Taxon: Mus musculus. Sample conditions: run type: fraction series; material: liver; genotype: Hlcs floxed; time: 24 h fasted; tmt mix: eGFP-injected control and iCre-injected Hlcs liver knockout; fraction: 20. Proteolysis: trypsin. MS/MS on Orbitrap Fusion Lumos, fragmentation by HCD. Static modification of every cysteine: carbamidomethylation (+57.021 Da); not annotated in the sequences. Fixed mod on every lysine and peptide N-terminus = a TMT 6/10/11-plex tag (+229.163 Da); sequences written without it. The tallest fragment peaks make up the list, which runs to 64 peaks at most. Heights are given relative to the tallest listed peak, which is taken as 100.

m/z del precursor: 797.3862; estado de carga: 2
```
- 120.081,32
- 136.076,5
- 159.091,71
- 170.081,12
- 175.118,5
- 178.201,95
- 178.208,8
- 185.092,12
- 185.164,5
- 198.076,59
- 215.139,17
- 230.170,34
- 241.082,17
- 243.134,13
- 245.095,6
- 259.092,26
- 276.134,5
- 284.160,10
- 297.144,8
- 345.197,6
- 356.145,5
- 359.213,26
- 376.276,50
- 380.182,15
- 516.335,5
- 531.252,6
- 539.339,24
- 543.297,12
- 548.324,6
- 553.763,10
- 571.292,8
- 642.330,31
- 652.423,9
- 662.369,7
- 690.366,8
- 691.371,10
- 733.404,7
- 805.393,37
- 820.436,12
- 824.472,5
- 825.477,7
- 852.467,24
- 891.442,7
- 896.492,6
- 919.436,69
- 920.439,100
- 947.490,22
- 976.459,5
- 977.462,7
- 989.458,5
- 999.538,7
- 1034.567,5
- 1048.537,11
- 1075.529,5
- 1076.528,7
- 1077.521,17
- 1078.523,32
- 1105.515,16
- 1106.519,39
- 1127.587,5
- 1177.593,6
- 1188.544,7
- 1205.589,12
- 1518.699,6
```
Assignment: EPSFDNWVIEE
Assignment confidence: confident
Formula: C70[13C]4H105N14[15N]O24
Precursor mass error: +1.1 ppm
Share of listed intensity explained: 31%
Observed mass: 1592.758 Da
Specificity: one end was not made by the enzyme
Stretches of unproven order: P2-S3, V8-E11
Ion assignments: 159.091: immonium W; 919.436: b(6); 805.393: b(5); 230.170: cleaved tag; 120.081: immonium F; 359.213: b(1); 259.092: y(2)-H2O; 1077.521: a(7); 1105.515: b(7); 543.297: b(3); 690.366: b(4); 662.369: a(4); 891.442: a(6)